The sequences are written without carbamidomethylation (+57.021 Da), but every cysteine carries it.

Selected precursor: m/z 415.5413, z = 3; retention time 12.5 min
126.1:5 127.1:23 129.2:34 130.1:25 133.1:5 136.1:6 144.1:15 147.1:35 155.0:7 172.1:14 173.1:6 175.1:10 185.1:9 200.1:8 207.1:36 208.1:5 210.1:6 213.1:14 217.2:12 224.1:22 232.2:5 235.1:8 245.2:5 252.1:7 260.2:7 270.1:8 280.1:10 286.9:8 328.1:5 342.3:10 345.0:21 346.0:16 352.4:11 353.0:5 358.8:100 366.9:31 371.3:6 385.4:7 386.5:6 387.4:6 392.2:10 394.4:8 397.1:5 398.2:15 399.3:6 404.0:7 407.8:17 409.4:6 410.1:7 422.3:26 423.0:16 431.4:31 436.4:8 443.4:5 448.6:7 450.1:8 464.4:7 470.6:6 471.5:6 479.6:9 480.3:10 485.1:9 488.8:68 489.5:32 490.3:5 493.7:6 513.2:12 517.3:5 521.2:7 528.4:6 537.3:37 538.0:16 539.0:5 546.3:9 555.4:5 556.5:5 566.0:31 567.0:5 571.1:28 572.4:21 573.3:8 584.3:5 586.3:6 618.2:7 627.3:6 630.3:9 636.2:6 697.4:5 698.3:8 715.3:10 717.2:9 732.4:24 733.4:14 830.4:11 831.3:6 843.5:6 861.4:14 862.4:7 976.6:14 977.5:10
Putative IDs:
- NGPDECGRVIK [0.99]
Modified residues: only the fixed ones | Calculated monoisotopic mass: 1243.5979 Da | Precursor mass error: +3.3 ppm | Explained intensity: 43% | Bond coverage: 8 of 10 | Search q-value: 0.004 | Precursor neutral mass: 1243.602 Da
Ion assignments: 129.2 -> y1-18, 144.1 -> a2, 147.1 -> y1, 155.0 -> b2-17, 172.1 -> b2, 260.2 -> y2, 286.9 -> y5^2+, 342.3 -> y3-17, 358.8 -> y9^3+, 366.9 -> y6^2+, 431.4 -> y7^2+, 488.8 -> y8^2+, 513.2 -> b5, 537.3 -> y9^2+, 566.0 -> y10^2+, 572.4 -> y5, 573.3 -> y5 isotope, 732.4 -> y6, 733.4 -> y6 isotope, 861.4 -> y7, 862.4 -> y7 isotope, 976.6 -> y8, 977.5 -> y8 isotope

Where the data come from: Organism(s): Sus scrofa domesticus. Conditions of this sample: strain: Duroc; material: seminal plasma extracellular vesicles; method: nano-LC C18, Orbitrap Fusion Lumos, positive mode, data-dependent acquisition. Cleavage enzyme: trypsin. Fragmentation: HCD. Fragments were measured at unit resolution, so match them within 0.5 m/z.